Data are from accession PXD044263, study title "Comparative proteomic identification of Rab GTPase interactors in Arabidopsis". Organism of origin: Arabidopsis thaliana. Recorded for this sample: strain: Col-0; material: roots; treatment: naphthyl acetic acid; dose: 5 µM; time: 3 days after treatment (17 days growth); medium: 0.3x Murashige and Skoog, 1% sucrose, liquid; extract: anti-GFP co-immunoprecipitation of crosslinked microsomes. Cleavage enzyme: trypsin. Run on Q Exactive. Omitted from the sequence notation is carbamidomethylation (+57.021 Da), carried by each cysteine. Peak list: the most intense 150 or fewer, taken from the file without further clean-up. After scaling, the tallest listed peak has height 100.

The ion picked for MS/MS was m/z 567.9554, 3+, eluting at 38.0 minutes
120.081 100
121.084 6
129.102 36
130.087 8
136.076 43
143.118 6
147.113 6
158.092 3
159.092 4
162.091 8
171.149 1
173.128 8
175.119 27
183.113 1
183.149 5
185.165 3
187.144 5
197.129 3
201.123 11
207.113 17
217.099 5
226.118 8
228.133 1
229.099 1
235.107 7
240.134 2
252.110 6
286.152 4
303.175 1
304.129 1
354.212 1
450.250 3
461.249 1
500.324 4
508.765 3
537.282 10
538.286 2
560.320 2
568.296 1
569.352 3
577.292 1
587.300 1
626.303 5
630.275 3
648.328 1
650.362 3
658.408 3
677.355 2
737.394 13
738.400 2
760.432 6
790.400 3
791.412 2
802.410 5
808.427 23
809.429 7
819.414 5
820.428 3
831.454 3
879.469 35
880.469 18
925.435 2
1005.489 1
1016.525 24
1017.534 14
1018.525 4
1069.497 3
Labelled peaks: 175.119 = y1 +R, 303.175 = y2 +Q, 450.250 = y3 +F, 537.282 = y4 +S, 650.362 = y5 +L, 737.394 = y6 +S, 808.427 = y7 +A, 879.469 = y8 +A, 1016.525 = y9 +H, 508.765 = y9++, 577.292 = y10++ +H, 235.107 = b2 +FS, 158.092 = y1-NH3, 286.152 = y2-NH3, 217.099 = b2-H2O, 304.129 = b3-H2O, 207.113 = a2, 173.128 = internal SL-CO, 183.113 = internal SL-H2O, 201.123 = internal SL, 228.133 = internal LN, 252.110 = internal NH, 120.081 = immonium F, 121.084 = immonium F iso1, 538.286 = y4 iso1, 738.400 = y6 iso1, 809.429 = y7 iso1, 880.469 = y8 iso1, 1017.534 = y9 iso1
Peptide: FSSLNHHAASLSFQR [very high]
Modifications: none | Formula: C75H112N24O22 | Calculated monoisotopic mass: 1700.8383 Da | Backbone bonds with an ion: 11 of 14 | Order taken from the database: F1-S2, S3-N5